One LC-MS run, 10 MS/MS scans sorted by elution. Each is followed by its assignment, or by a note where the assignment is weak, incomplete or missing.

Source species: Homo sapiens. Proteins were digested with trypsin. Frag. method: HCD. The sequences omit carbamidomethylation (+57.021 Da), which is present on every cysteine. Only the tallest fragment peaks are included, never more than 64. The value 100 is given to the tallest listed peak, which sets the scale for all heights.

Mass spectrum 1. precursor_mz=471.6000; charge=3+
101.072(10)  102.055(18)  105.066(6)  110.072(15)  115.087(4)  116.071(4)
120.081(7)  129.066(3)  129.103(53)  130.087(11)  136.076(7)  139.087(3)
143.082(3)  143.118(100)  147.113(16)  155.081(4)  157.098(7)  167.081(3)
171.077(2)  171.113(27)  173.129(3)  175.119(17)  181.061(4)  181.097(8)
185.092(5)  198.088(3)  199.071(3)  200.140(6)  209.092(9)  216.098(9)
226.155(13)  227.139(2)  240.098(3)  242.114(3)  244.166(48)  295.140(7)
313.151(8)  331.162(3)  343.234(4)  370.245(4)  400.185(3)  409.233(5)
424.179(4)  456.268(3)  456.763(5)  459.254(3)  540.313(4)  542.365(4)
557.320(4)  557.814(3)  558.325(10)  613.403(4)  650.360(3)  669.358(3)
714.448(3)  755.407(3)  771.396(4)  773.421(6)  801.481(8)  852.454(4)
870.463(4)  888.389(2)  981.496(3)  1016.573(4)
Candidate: GLEPSQSTAAKVPK, probability 0.90
Peak labels: 101.072 = imm(Q), 102.055 = imm(E), 115.087 = AA-CO internal, 129.103 = y1-H2O, 130.087 = y1-NH3, 143.082 = AA internal, 143.118 = a2, 147.113 = y1, 157.098 = PS-CO internal, 167.081 = PS-H2O internal, 171.113 = b2, 185.092 = PS internal, 198.088 = SQ-H2O internal, 200.140 = AK internal, 216.098 = SQ internal, 226.155 = y2-H2O, 227.139 = y2-NH3, 244.166 = y2, 295.140 = PSQ-H2O internal, 313.151 = PSQ internal, 331.162 = STAA internal, 343.234 = y3, 370.245 = AAKV internal, 400.185 = PSQS internal, 456.268 = y9-H2O²⁺, 456.763 = y9-NH3²⁺, 542.365 = y5, 557.320 = y11²⁺, 613.403 = y6, 714.448 = y7, 801.481 = y8, 1016.573 = y10

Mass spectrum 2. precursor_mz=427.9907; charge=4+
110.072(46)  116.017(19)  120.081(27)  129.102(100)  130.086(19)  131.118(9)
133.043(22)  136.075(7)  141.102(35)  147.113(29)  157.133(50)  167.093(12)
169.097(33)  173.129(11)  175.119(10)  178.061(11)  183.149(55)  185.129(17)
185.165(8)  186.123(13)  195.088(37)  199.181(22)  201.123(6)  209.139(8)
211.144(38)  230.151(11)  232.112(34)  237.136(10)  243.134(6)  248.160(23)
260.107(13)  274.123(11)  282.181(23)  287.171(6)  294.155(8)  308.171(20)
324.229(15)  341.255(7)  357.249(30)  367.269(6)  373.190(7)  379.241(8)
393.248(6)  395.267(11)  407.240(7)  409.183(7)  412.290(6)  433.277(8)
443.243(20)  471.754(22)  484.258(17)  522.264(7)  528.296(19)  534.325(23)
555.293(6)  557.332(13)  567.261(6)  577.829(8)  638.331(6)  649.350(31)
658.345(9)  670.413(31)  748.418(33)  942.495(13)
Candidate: APIICVLGHVDTGKTK, probability 0.99
Peak labels: 110.072 = imm(H), 129.102 = y1-H2O, 130.086 = y1-NH3, 133.043 = imm(C(cam)), 141.102 = a2, 147.113 = y1, 169.097 = b2, 230.151 = y2-H2O, 248.160 = y2, 282.181 = b3, 287.171 = TGK internal, 294.155 = GHV internal, 308.171 = LGH internal, 324.229 = PII internal, 367.269 = a4, 373.190 = ICV internal, 395.267 = b4, 407.240 = VLGH internal, 409.183 = GHVD internal, 433.277 = y4, 443.243 = y8²⁺, 471.754 = y9²⁺, 484.258 = PIIC internal, 528.296 = y10²⁺, 534.325 = y5, 555.293 = b5, 577.829 = y11²⁺, 649.350 = y6, 658.345 = b13-H2O²⁺, 748.418 = y7, 942.495 = y9

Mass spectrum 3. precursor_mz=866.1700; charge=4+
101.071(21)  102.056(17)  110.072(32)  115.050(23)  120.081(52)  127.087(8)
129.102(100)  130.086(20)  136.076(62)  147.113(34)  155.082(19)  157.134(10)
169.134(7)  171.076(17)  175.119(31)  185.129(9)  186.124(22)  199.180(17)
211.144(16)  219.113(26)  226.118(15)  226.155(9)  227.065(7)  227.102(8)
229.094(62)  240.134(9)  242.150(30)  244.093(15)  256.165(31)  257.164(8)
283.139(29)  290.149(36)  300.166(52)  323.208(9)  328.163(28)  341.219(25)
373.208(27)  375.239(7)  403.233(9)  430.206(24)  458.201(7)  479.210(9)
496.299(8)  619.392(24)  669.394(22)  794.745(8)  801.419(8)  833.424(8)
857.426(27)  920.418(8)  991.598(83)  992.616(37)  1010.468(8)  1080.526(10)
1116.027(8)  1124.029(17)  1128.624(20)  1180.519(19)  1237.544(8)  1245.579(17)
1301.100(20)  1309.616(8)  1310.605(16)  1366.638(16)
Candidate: GGNVFAALIQDQSEEEEEEEKHPPKPAKPEK isolated at M+1, probability 0.45; or GGNVFAALIQ[Deamidated]DQSEEEEEEEKHPPKPAKPEK, probability 0.35; or GGNVFAALIQDQ[Deamidated]SEEEEEEEKHPPKPAKPEK, probability 0.05
Peak labels under the best match: 101.071 = imm(Q), 102.056 = imm(E), 110.072 = imm(H), 115.050 = b2, 120.081 = imm(F), 129.102 = y1-H2O, 130.086 = y1-NH3, 147.113 = y1, 229.094 = b3, 242.150 = y4-H2O²⁺, 256.165 = AAL internal, 290.149 = FAA internal, 300.166 = a4, 323.208 = PPK internal, 328.163 = b4, 373.208 = y3, 403.233 = FAAL internal, 458.201 = b5-NH3, 496.299 = y9²⁺, 619.392 = PPKPAK internal, 669.394 = y6, 991.598 = y9, 1080.526 = y18²⁺, 1245.579 = y21²⁺, 1301.100 = y22-NH3²⁺, 1309.616 = y22²⁺

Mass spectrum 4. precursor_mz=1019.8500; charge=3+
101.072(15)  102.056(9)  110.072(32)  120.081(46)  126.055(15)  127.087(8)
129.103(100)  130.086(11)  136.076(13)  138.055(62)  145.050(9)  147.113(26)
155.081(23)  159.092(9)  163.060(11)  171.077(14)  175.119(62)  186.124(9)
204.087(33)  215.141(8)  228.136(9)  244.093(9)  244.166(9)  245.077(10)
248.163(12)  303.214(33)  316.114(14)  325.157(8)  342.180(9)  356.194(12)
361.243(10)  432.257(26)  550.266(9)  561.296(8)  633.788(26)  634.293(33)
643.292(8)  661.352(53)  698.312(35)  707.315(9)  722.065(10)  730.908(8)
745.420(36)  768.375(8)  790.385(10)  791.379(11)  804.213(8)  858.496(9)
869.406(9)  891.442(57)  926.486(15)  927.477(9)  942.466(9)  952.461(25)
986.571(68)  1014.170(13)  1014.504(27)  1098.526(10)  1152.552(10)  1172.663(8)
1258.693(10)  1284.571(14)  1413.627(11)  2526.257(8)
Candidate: QAQQERDELADEIANSSGKGALALEEKR isolated at M+1, probability 0.90
Peak labels: 101.072 = a1, 102.056 = imm(E), 175.119 = y1, 303.214 = y2, 316.114 = ADE internal, 432.257 = y3, 561.296 = y4, 633.788 = b11-H2O²⁺, 634.293 = b11-NH3²⁺, 698.312 = b12-H2O²⁺, 707.315 = b12²⁺, 745.420 = y6, 790.385 = b14-H2O²⁺, 858.496 = y7, 986.571 = y9, 1098.526 = b9, 1258.693 = y12, 1284.571 = b11, 1413.627 = b12

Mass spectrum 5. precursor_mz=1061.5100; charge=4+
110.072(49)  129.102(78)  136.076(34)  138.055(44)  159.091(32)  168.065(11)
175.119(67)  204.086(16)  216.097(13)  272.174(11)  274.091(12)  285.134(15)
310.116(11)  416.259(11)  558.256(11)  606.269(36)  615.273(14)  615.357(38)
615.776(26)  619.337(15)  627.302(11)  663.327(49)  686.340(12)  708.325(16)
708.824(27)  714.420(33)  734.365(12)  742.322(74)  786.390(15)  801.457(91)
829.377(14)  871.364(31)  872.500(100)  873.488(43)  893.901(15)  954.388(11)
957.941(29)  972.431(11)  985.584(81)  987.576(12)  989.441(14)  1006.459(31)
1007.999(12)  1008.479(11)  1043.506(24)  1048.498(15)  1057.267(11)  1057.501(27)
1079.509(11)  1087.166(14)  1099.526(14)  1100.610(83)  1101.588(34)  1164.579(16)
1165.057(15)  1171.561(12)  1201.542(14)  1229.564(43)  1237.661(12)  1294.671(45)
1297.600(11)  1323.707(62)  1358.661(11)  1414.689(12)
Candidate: FHRDADETKEWIEEKN[Deamidated]QALNTDNYGHDLASVQALQR, probability 0.60; or FHRDADETKEWIEEKNQ[Deamidated]ALNTDNYGHDLASVQALQR, probability 0.35
Peak labels under the best match: 110.072 = imm(H), 136.076 = imm(Y), 159.091 = imm(W), 175.119 = y1, 216.097 = NT internal, 285.134 = b2, 310.116 = GHD internal, 416.259 = y3, 558.256 = EWIE internal, 606.269 = b10-H2O²⁺, 615.273 = b10²⁺, 615.357 = y5, 619.337 = y11²⁺, 627.302 = b5, 708.325 = b11²⁺, 708.824 = b11²⁺+i, 714.420 = y6, 742.322 = b6, 786.390 = y14²⁺, 801.457 = y7, 829.377 = b13²⁺, 871.364 = b7, 872.500 = y8, 893.901 = b14²⁺, 954.388 = b8-H2O, 957.941 = b15²⁺, 972.431 = b8, 985.584 = y9, 1006.459 = b16-H2O²⁺, 1007.999 = y18²⁺, 1043.506 = y19²⁺, 1048.498 = y27³⁺, 1057.267 = prec-NH3⁴⁺, 1079.509 = b17²⁺, 1100.610 = y10, 1165.057 = y21²⁺, 1171.561 = b19²⁺, 1229.564 = b10, 1237.661 = y11, 1294.671 = y12, 1414.689 = y25²⁺

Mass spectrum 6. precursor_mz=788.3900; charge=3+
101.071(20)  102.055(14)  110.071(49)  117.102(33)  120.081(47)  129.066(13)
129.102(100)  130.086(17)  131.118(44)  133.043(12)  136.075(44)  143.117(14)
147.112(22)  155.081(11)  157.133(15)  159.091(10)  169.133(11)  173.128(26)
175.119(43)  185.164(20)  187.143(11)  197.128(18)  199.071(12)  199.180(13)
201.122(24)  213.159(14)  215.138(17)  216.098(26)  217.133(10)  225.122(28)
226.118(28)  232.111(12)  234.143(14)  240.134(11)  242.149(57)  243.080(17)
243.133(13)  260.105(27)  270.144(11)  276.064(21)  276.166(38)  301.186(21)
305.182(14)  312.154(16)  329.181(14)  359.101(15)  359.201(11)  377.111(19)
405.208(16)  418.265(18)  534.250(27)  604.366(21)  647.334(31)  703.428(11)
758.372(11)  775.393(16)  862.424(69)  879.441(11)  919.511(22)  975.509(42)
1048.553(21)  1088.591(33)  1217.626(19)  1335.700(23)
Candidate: VCDTLQGENKELLSQLEETR isolated at M+1, probability 0.90
Peak labels: 101.071 = imm(Q), 102.055 = imm(E), 133.043 = imm(C(cam)), 175.119 = y1, 232.111 = a2, 260.105 = b2, 276.166 = y2, 329.181 = LSQ internal, 359.101 = CDT-H2O internal, 377.111 = CDT internal, 405.208 = y3, 534.250 = y4, 647.334 = y5, 758.372 = y6-NH3, 775.393 = y6, 862.424 = y7, 975.509 = y8, 1088.591 = y9, 1217.626 = y10

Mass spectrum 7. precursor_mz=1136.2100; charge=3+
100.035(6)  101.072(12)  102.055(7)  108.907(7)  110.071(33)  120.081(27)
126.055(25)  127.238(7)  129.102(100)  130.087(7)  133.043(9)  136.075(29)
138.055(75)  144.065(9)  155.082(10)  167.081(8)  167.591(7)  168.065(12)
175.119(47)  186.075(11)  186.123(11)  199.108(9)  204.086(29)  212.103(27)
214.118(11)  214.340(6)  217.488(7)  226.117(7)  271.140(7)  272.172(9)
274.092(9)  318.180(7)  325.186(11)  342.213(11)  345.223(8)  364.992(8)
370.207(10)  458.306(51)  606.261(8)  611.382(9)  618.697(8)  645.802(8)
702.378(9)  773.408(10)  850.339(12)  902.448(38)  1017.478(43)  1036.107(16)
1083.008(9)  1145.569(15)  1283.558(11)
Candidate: VKNVGIFLKNEDEEEEEEEKDEAEDLLGR isolated at M+1, probability 0.70; or VKNVGIFLKN[Deamidated]EDEEEEEEEKDEAEDLLGR, probability 0.15
Peak labels under the best match: 102.055 = imm(E), 120.081 = imm(F), 175.119 = y1, 271.140 = NVG internal, 318.180 = GIF internal, 325.186 = b3-NH3, 342.213 = b3, 345.223 = y3, 458.306 = y4, 611.382 = b6, 702.378 = y6, 773.408 = y7, 902.448 = y8, 1017.478 = y9, 1145.569 = y10

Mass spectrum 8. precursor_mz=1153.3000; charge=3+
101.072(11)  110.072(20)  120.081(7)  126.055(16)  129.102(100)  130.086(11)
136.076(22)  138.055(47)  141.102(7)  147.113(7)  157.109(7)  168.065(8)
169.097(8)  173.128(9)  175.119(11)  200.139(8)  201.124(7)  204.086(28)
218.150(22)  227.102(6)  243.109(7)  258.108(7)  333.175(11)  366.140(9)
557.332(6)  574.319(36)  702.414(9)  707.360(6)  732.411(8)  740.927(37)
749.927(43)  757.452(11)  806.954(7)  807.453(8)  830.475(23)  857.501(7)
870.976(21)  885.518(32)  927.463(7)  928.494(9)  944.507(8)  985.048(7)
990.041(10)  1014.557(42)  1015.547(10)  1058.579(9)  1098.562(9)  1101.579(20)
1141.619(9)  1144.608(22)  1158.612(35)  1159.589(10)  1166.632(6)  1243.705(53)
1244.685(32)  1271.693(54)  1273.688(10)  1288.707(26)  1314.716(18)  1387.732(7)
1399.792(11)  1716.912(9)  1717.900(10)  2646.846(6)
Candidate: RLTVSSLQESGLKVNQPASFAVSLNGAKGAIDAK isolated at M+1, probability 0.80; or RLTVSSLQESGLKVNQPASFAVSLN[Deamidated]GAKGAIDAK, probability 0.10
Peak labels under the best match: 101.072 = imm(Q), 120.081 = imm(F), 129.102 = y1-H2O, 130.086 = y1-NH3, 141.102 = PA-CO internal, 147.113 = y1, 169.097 = PA internal, 200.139 = y2-H2O, 201.124 = y2-NH3, 218.150 = y2, 243.109 = NQ internal, 258.108 = QE internal, 333.175 = y3, 557.332 = b5, 574.319 = y6, 702.414 = y7, 740.927 = b14-H2O²⁺, 749.927 = b14²⁺, 757.452 = b7, 806.954 = b15²⁺, 807.453 = b15²⁺+i, 830.475 = y9, 870.976 = b16²⁺, 885.518 = b8, 944.507 = y10, 990.041 = b19-NH3²⁺, 1014.557 = b9, 1101.579 = b10, 1141.619 = y23-NH3²⁺, 1158.612 = b11, 1243.705 = y13, 1271.693 = b12, 1314.716 = y14, 1399.792 = b13, 1716.912 = y18

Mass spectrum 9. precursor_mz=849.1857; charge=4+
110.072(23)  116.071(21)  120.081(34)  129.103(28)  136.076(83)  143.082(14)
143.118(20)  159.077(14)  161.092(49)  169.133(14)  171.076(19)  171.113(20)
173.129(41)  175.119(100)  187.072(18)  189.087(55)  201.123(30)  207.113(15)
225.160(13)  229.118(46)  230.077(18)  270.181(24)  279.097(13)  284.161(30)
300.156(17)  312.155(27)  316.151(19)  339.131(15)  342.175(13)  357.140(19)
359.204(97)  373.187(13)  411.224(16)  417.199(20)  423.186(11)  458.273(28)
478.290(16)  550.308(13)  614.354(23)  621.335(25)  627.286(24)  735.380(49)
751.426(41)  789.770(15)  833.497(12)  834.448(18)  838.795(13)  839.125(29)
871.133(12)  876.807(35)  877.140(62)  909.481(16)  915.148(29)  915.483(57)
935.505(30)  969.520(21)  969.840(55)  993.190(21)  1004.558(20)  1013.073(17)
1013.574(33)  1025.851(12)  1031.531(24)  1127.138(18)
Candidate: TSIDAYDNFDNISLAQRLEKHELIEFRR, probability 0.99
Peak labels: 110.072 = imm(H), 120.081 = imm(F), 136.076 = imm(Y), 159.077 = DA-CO internal, 161.092 = a2, 171.076 = b2-H2O, 173.129 = SI-CO internal, 175.119 = y1, 187.072 = DA internal, 189.087 = b2, 201.123 = SI internal, 229.118 = ID internal, 230.077 = DN internal, 279.097 = YD internal, 284.161 = b3-H2O, 300.156 = IDA internal, 316.151 = SID internal, 417.199 = b4, 478.290 = y3, 550.308 = y8²⁺, 614.354 = y9²⁺, 751.426 = y18³⁺, 789.770 = y19³⁺, 833.497 = y6, 838.795 = y20³⁺, 839.125 = y20³⁺+i, 876.807 = y21³⁺, 877.140 = y21³⁺+i, 915.148 = y22³⁺, 915.483 = y22³⁺+i, 993.190 = y24³⁺, 1004.558 = y16-NH3²⁺, 1013.073 = y16²⁺, 1013.574 = y16²⁺+i, 1031.531 = y25³⁺

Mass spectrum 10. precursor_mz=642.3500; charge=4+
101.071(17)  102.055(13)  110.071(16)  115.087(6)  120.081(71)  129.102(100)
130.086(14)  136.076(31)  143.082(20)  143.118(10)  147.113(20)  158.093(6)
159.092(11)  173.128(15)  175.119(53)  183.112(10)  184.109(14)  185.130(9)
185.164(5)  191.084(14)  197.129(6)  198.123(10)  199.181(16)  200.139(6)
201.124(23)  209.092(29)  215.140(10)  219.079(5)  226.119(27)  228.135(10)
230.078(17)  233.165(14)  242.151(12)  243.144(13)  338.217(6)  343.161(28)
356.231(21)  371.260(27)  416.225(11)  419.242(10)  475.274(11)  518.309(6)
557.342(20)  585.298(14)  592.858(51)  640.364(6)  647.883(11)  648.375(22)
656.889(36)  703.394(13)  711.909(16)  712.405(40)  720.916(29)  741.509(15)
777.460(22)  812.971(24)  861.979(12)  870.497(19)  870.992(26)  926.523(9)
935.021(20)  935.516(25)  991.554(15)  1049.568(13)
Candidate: NKLNDLEDALQQAKEDLARLLR, probability 0.90
Peak labels: 101.071 = imm(Q), 102.055 = imm(E), 158.093 = y1-NH3, 175.119 = y1, 185.130 = AL internal, 200.139 = AK internal, 226.119 = b2-NH3, 228.135 = LN internal, 230.078 = ND internal, 242.151 = LQ internal, 243.144 = b2, 338.217 = b3-H2O, 343.161 = LND internal, 356.231 = b3, 371.260 = y6²⁺, 557.342 = y9²⁺, 585.298 = b5, 592.858 = y10²⁺, 647.883 = y11-H2O²⁺, 648.375 = y11-NH3²⁺, 656.889 = y11²⁺, 711.909 = y12-H2O²⁺, 712.405 = y12-NH3²⁺, 720.916 = y12²⁺, 741.509 = y6, 777.460 = y13²⁺, 812.971 = y14²⁺, 861.979 = y15-NH3²⁺, 870.497 = y15²⁺, 870.992 = y15²⁺+i, 935.021 = y16²⁺, 935.516 = y16²⁺+i, 991.554 = y17²⁺